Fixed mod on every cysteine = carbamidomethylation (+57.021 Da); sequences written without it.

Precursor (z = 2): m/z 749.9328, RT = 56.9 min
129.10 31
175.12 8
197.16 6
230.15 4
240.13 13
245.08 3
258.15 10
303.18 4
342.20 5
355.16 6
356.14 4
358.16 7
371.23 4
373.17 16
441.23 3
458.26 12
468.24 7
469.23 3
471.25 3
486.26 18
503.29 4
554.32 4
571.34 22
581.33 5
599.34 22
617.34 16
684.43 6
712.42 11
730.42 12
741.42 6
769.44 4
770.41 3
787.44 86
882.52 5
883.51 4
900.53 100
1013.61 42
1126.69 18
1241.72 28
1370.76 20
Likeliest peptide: KEDLILGINTVQR
Match probability: 0.99
Modified residues: none | Chemical formula: C65H115N19O21 | Theoretical neutral mass: 1497.8515 Da | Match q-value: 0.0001 | Taxon: Dehalobacter restrictus | Precursor neutral mass: 1497.851 Da | Residues whose order the peaks leave open: T10-V11
Identified fragments: {"900.53": "y8", "787.44": "y7", "1013.61": "y9", "1241.72": "y11", "599.34": "b5", "571.34": "a5", "1370.76": "y12", "1126.69": "y10", "486.26": "b4", "373.17": "b3", "617.34": "y5", "240.13": "b2-H2O", "730.42": "y6", "458.26": "a4", "712.42": "b6", "258.15": "b2", "175.12": "y1", "358.16": "internal EDL", "468.24": "b4-H2O", "741.42": "p-NH3++", "684.43": "a6", "355.16": "b3-H2O", "342.20": "internal DLI", "581.33": "b5-H2O", "882.52": "b8", "303.18": "y2", "356.14": "b3-NH3", "769.44": "b7", "503.29": "y4", "883.51": "y8-NH3", "230.15": "a2", "469.23": "b4-NH3", "471.25": "internal EDLI", "770.41": "y7-NH3", "245.08": "internal ED"}

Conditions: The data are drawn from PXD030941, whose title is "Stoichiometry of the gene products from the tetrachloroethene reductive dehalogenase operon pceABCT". The sample under study is from Dehalobacter restrictus. Peptides were generated by digestion with trypsin. How were the spectra acquired? On Orbitrap Exploris 480, using HCD.